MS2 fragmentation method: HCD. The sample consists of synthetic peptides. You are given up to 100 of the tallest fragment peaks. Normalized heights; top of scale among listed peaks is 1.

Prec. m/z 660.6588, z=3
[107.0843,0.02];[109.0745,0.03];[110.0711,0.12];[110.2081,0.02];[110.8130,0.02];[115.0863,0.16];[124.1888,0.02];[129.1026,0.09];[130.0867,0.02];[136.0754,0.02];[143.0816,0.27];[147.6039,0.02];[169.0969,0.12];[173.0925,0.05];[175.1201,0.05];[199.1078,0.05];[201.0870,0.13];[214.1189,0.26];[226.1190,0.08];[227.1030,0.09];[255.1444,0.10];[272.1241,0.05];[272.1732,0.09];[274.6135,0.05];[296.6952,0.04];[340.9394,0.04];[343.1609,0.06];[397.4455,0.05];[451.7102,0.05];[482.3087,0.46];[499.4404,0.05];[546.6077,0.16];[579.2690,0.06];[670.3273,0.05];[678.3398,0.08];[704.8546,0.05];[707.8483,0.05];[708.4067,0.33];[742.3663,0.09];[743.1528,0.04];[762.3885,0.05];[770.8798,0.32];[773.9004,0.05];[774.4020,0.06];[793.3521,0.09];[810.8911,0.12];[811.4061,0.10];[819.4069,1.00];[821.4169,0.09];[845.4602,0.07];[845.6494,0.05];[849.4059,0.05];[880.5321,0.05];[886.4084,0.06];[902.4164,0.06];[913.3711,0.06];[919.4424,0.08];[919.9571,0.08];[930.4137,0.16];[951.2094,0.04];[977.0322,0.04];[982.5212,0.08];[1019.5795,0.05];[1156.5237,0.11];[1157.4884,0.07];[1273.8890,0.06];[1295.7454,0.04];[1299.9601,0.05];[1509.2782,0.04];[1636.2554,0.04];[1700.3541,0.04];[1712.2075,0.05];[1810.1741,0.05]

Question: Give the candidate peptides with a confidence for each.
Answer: {"AAAEPGGAGC(cam)RHHPEPIPR": "very high, 99%"}

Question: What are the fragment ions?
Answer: {"imm(H)": 110.0711, "a2": 115.0863, "b2": 143.0816, "AE-CO internal": 173.0925, "y1": 175.1201, "EP-CO internal": 199.1078, "AE internal": 201.0870, "b3": 214.1189, "EP internal": 227.1030, "y2-NH3": 255.1444, "AAE internal": 272.1241, "y2": 272.1732, "b4": 343.1609, "y4": 482.3087, "y11^2": 678.3398, "y12-H2O^2": 704.8546, "y6": 708.4067, "y13^2": 742.3663, "y14^2": 770.8798, "y15-NH3^2": 810.8911, "y15^2": 819.4069, "y7": 845.4602, "y17^2": 919.4424, "y8": 982.5212}